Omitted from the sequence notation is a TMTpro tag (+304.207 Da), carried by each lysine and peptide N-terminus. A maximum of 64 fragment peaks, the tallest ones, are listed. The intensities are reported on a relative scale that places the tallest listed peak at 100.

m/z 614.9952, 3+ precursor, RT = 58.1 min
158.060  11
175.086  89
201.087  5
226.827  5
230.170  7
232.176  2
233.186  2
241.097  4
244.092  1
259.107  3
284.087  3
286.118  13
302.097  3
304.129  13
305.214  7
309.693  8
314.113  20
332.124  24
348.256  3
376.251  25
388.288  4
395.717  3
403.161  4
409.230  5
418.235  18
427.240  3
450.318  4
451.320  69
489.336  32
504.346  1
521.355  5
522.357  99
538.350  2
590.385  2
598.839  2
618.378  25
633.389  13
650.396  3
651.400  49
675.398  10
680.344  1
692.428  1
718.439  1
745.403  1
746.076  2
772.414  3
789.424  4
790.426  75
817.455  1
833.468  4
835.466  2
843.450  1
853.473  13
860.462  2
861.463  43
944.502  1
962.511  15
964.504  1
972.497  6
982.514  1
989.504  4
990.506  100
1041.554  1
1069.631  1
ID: ALEGDAEW(+15.99)EAK
Certainty: 0.90
Modified residues: oxidation on W8
Molecular formula: C69[13C]14H129N15[15N]4O27
Calculated monoisotopic mass: 1841.9656 Da
Intensity explained: 78%
Cleavages seen: 10 of 10
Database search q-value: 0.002
Measured neutral mass: 1841.964 Da
Fragment ions:
158.060  11 ?
175.086  89 ?
201.087  5 internal-AE
226.827  5 ?
230.170  7 ?
232.176  2 ?
233.186  2 ?
241.097  4 ?
244.092  1 internal-GDA
259.107  3 ?
284.087  3 internal-EGD-18
286.118  13 ?
302.097  3 internal-EGD
304.129  13 internal-EW(+15.99)-28
305.214  7 cleaved tag
309.693  8 ?
314.113  20 internal-EW(+15.99)-18
332.124  24 internal-EW(+15.99)
348.256  3 a1
376.251  25 b1
388.288  4 ?
395.717  3 ?
403.161  4 internal-AEW(+15.99)
409.230  5 ?
418.235  18 y4-18(2+)
427.240  3 y4(2+)
450.318  4 ?
451.320  69 y1
489.336  32 b2
504.346  1 y2-18
521.355  5 ?
522.357  99 y2
538.350  2 ?
590.385  2 a3
598.839  2 ?
618.378  25 b3
633.389  13 y3-18
650.396  3 ?
651.400  49 y3
675.398  10 b4
680.344  1 ?
692.428  1 ?
718.439  1 ?
745.403  1 ?
746.076  2 ?
772.414  3 b5-18
789.424  4 ?
790.426  75 b5
817.455  1 ?
833.468  4 a6
835.466  2 y4-18
843.450  1 b6-18
853.473  13 y4
860.462  2 ?
861.463  43 b6
944.502  1 ?
962.511  15 a7
964.504  1 y5-18
972.497  6 b7-18
982.514  1 y5
989.504  4 ?
990.506  100 b7
1041.554  1 ?
1069.631  1 ?

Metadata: Proteins were proteolysed with trypsin. Data acquired on Orbitrap Fusion Lumos.